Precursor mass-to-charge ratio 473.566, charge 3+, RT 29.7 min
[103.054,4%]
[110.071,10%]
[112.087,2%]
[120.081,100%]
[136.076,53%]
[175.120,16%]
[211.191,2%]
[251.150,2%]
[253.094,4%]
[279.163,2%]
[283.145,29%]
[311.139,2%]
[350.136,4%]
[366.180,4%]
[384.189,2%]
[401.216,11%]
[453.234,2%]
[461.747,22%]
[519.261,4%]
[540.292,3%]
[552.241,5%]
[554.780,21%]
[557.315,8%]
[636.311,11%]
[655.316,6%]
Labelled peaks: 175.12: y1 +R, 401.22: y3 +PE, 557.32: y4 +R, 279.16: y4^2, 461.75: y7^2 +LHD, 519.26: y8^2 +D, 554.78: y9^2 +A, 636.31: y10^2 +Y, 311.14: b2 +FY, 384.19: y3-NH3, 540.29: y4-NH3, 655.32: y5-NH3, 453.23: y7-NH3^2, 283.15: a2, 251.15: LH internal, 253.09: HD internal, 350.14: YAD internal, 366.18: DLH internal, 110.07: immonium H, 112.09: immonium R-NH3, 120.08: immonium F, 136.08: immonium Y
Match: FYADLHDRPER
Estimated probability: 0.99
Close rivals: nothing close
Elemental formula: C63H91N19O19 | Calculated monoisotopic mass: 1417.6739 Da | Backbone bonds with an ion: 7 of 10 | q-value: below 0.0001

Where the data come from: Derived from Toxoplasma gondii RH. The enzyme used for digestion was trypsin. The mass spectrometer was Q Exactive.